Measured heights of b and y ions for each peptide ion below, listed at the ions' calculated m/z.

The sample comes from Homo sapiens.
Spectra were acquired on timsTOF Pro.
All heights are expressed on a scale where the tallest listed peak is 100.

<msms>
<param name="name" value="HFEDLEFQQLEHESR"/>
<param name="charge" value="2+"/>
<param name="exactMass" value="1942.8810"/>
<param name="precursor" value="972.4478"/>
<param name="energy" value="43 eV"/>
<mzs>414.177 529.204 657.295 770.379 771.331 1302.607</mzs>
<intensities>31 53 100 26 49 90</intensities>
<label>"b3" "b4" "y5" "y6" "b6" "y10"</label>
</msms>

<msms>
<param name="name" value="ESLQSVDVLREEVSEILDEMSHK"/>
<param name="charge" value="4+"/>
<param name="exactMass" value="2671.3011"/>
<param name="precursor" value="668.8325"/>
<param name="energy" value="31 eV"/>
<mzs>217.082 316.147 371.204 430.203 458.225 486.745 502.244 545.257 551.266 564.306 594.782 628.828 631.287 693.349 742.883 746.314 786.399 859.398 907.951 972.482 1014.999 1064.533 1108.049 1188.557</mzs>
<intensities>100 89 72 59 28 66 13 29 77 66 15 67 84 14 58 81 65 62 28 37 71 13 13 54</intensities>
<label>"b2" "y5^2" "y3" "y7^2" "b4" "y8^2" "y4" "b5" "y9^2" "b10^2" "y10^2" "b11^2" "y5" "b12^2" "b13^2" "y6" "b14^2" "y7" "y15^2" "y8" "y17^2" "y18^2" "y19^2" "y10"</label>
</msms>

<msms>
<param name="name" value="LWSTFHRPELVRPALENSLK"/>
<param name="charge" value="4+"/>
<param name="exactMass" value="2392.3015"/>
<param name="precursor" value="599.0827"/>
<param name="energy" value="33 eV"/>
<mzs>260.197 300.171 347.229 436.248 461.272 514.298 590.314 620.375 703.398 733.422 774.436 810.444 871.488 880.002 953.536 1004.060 1024.047 1047.576 1067.563</mzs>
<intensities>46 22 47 14 65 27 34 67 10 27 58 33 31 59 100 72 23 48 22</intensities>
<label>"y2" "b2" "y3" "y8^2" "y4" "y9^2" "y5" "y11^2" "y6" "y13^2" "y7" "b13^2" "y8" "y15^2" "y16^2" "y17^2" "b17^2" "y18^2" "b18^2"</label>
</msms>

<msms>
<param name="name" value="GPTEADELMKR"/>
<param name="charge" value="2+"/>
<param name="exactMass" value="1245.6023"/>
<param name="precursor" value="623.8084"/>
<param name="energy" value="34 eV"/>
<mzs>256.129 303.214 385.172 434.254 456.209 547.338 571.236 676.381 700.278 791.408 813.362 862.445 944.403 991.488 1092.535</mzs>
<intensities>75 68 39 100 60 35 45 57 30 88 8 84 25 56 35</intensities>
<label>"b3" "y2" "b4" "y3" "b5" "y4" "b6" "y5" "b7" "y6" "b8" "y7" "b9" "y8" "y9"</label>
</msms>

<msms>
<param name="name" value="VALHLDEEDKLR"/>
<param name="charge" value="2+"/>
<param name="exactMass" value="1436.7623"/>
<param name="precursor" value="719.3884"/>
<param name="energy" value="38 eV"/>
<mzs>284.197 288.203 416.298 421.256 531.325 534.340 649.367 660.367 778.409 789.410 904.437 907.452 1017.521 1022.479 1154.580</mzs>
<intensities>43 23 100 78 81 41 23 21 71 34 35 50 52 45 61</intensities>
<label>"b3" "y2" "y3" "b4" "y4" "b5" "b6" "y5" "b7" "y6" "y7" "b8" "y8" "b9" "y9"</label>
</msms>

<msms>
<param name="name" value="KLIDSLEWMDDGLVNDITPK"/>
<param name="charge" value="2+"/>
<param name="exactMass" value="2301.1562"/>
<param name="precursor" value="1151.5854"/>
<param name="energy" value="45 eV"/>
<mzs>244.166 345.213 355.270 470.297 786.436 985.535 1071.568 1503.715</mzs>
<intensities>67 38 16 59 100 16 32 14</intensities>
<label>"y2" "y3" "b3" "b4" "y7" "b8" "y10" "y13"</label>
</msms>

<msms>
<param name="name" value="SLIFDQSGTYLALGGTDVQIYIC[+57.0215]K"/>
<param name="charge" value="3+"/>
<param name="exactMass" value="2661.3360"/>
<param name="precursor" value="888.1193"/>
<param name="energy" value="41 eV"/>
<mzs>201.123 314.207 420.228 461.276 570.292 576.303 583.291 598.803 627.313 683.855 696.375 704.361 791.393 824.433 923.502 949.463 1139.577 1175.075 1196.598 1253.620 1296.647 1523.774</mzs>
<intensities>35 45 53 13 52 48 100 56 51 63 62 13 44 50 29 12 62 30 14 56 62 14</intensities>
<label>"b2" "b3" "y3" "b4" "y9^2" "b5" "y4" "y10^2" "y11^2" "y12^2" "y5" "b6" "b7" "y6" "y7" "b9" "y9" "y21^2" "y10" "y11" "b12" "b15"</label>
</msms>

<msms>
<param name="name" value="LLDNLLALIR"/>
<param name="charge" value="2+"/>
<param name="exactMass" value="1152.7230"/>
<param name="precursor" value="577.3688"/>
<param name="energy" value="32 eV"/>
<mzs>227.175 288.203 401.287 456.245 472.324 569.329 585.408 698.492 812.535 927.562 979.619 1040.646</mzs>
<intensities>15 14 23 16 63 18 100 18 30 43 13 11</intensities>
<label>"b2" "y2" "y3" "b4" "y4" "b5" "y5" "y6" "y7" "y8" "b9" "y9"</label>
</msms>

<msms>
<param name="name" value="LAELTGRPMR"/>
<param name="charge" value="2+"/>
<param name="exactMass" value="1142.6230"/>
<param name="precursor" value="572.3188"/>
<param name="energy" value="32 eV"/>
<mzs>314.171 403.212 427.255 528.303 616.335 717.382 741.425 830.466 969.519 1030.546</mzs>
<intensities>39 70 24 54 100 46 63 35 59 11</intensities>
<label>"b3" "y3" "b4" "b5" "y5" "y6" "b7" "y7" "b9" "y9"</label>
</msms>

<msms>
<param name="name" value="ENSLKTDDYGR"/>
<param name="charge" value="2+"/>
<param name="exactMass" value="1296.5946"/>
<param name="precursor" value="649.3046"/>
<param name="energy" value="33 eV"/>
<mzs>331.125 395.204 444.209 625.258 726.305 854.400 903.405 967.484 1054.516</mzs>
<intensities>90 43 32 100 53 40 58 39 58</intensities>
<label>"b3" "y3" "b4" "y5" "y6" "y7" "b8" "y8" "y9"</label>
</msms>

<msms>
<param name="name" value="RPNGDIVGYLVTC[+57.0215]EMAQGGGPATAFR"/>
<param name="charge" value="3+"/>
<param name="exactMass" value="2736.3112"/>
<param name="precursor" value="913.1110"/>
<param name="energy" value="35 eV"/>
<mzs>393.224 417.217 494.272 516.765 540.253 543.291 582.285 592.825 643.349 653.337 662.362 719.383 723.364 726.822 752.405 776.405 787.885 809.426 826.880 833.426 853.405 888.924 952.953 961.485 972.490 1009.975 1032.522 1038.485 1122.530 1163.563 1173.054 1184.642 1208.573</mzs>
<intensities>11 47 23 72 10 67 48 58 10 30 47 48 93 47 10 69 56 45 66 100 35 15 38 42 11 37 45 21 23 12 11 12 22</intensities>
<label>"y3" "y9^2" "y4" "y11^2" "b5" "b10^2" "y12^2" "b11^2" "b12^2" "b6" "y6" "y7" "b13^2" "y14^2" "b7" "y8" "b14^2" "b8" "y16^2" "y9" "b15^2" "b16^2" "b17^2" "y10" "b9" "b19^2" "y11" "b20^2" "b22^2" "y12" "b23^2" "b11" "b24^2"</label>
</msms>

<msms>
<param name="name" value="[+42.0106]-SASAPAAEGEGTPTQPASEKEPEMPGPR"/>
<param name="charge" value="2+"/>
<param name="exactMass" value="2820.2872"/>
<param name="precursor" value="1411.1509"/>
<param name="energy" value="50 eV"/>
<mzs>329.193 426.246 598.283 783.382 1040.519 1169.562</mzs>
<intensities>82 65 80 100 45 44</intensities>
<label>"y3" "y4" "b7" "y7" "y9" "y10"</label>
</msms>

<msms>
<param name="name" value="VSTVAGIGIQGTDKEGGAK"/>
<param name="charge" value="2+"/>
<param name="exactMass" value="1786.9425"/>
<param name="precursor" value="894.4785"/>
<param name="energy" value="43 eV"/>
<mzs>288.155 332.193 387.224 458.261 461.235 515.282 589.330 628.366 685.388 704.357 798.472 805.405 862.427 926.531 983.552 990.485 1103.569 1160.591 1273.675 1330.696 1401.733</mzs>
<intensities>33 59 28 100 92 61 45 49 45 49 45 11 72 64 49 83 23 60 26 15 31</intensities>
<label>"b3" "y4" "b4" "b5" "y5" "b6" "y6" "b7" "b8" "y7" "b9" "y8" "y9" "b10" "b11" "y10" "y11" "y12" "y13" "y14" "y15"</label>
</msms>

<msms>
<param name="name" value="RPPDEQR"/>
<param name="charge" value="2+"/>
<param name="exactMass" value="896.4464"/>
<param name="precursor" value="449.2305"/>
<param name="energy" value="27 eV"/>
<mzs>303.178 351.214 432.220 466.241 547.247 595.283 644.300 723.342 741.353</mzs>
<intensities>100 26 73 81 26 38 70 14 88</intensities>
<label>"y2" "b3" "y3" "b4" "y4" "b5" "y5" "b6" "y6"</label>
</msms>